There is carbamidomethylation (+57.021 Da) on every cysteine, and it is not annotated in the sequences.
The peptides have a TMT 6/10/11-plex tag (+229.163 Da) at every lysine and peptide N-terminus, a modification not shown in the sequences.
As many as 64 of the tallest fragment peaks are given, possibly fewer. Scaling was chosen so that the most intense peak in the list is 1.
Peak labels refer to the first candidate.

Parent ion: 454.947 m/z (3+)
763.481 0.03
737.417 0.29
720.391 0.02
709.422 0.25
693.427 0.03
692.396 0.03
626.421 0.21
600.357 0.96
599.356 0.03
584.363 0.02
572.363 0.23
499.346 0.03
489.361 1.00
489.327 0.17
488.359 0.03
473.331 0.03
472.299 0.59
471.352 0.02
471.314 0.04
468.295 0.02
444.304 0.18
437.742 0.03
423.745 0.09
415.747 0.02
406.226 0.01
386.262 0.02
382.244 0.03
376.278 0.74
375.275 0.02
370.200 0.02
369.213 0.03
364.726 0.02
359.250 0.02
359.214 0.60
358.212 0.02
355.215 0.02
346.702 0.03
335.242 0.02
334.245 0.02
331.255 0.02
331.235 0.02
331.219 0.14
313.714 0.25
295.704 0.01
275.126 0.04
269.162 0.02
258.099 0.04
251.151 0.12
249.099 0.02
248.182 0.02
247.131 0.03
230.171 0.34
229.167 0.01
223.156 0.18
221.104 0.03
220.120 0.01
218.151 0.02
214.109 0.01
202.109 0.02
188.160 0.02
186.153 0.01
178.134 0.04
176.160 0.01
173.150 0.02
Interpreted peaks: 376.278 y1 +K | 489.361 y2 +L | 626.421 y3 +H | 313.714 y3++ | 763.481 y4 +H | 382.244 y4++ | 359.214 b1 +E | 472.299 b2 +I | 600.357 b3 +Q | 737.417 b4 +H | 369.213 b4++ | 437.742 b5++ +H | 359.250 y1-NH3 | 471.352 y2-H2O | 720.391 b4-NH3 | 331.219 a1 | 444.304 a2 | 572.363 a3 | 709.422 a4 | 223.156 internal HL-CO | 247.131 internal HH-CO | 251.151 internal HL | 275.126 internal HH | 230.171 whole tag
Call: EIQHHLK - 90% / ELQHHLK - 10%
I/L variants: identical fragment masses.
Modified residues: only the fixed ones
Molecular formula: C56[13C]8H105N15[15N]2O15
Calculated monoisotopic mass: 1361.8185 Da
Intensity explained: 85%
Backbone bonds with an ion: 6 of 6
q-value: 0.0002
Residues whose order the peaks leave open: none

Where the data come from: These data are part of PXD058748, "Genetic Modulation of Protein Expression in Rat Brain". The sample analysed here came from Rattus norvegicus. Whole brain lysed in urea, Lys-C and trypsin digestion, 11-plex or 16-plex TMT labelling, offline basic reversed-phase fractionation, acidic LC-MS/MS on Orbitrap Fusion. Recorded for this sample: material: whole brain. Digestion: trypsin. Measured on Orbitrap Fusion (HCD).